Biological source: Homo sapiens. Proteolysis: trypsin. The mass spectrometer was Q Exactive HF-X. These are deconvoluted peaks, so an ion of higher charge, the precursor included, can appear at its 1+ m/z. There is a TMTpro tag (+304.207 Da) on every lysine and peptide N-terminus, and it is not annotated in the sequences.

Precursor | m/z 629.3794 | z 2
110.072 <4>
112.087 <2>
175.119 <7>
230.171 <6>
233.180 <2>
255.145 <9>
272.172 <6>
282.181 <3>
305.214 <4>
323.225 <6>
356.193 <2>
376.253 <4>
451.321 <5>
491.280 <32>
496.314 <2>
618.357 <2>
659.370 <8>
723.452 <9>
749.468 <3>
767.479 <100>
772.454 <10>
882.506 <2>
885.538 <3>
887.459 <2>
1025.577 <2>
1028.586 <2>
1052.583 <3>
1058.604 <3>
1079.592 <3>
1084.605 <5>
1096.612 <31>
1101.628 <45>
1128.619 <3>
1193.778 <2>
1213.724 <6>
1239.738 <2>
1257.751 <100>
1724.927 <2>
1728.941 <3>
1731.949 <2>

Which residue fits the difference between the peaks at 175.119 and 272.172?
Observed difference: 97.053. Matching residue: proline (P). Residue mass: 97.053.

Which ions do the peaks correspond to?
175.119 -> y1, 272.172 -> y2, 767.479 -> y7, 882.506 -> y8, 376.253 -> b1, 491.280 -> b2, 659.370 -> b4, 772.454 -> b5, 885.538 -> b6, 255.145 -> y2-NH3, 356.193 -> y3-NH3, 749.468 -> y7-H2O, 1257.751 -> parent, 282.181 -> int PAL, 496.314 -> int PALLT, 112.087 -> imm(R-NH3), 305.214 -> cleaved tag

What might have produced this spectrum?
ADPALLTPR (99%)

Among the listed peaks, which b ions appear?
b1, b2, b4, b5 and b6.

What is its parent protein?
Translation initiation factor IF-2, mitochondrial (MTIF2, P46199), residues 171 to 179.

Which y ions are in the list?
y1, y2, y7 and y8.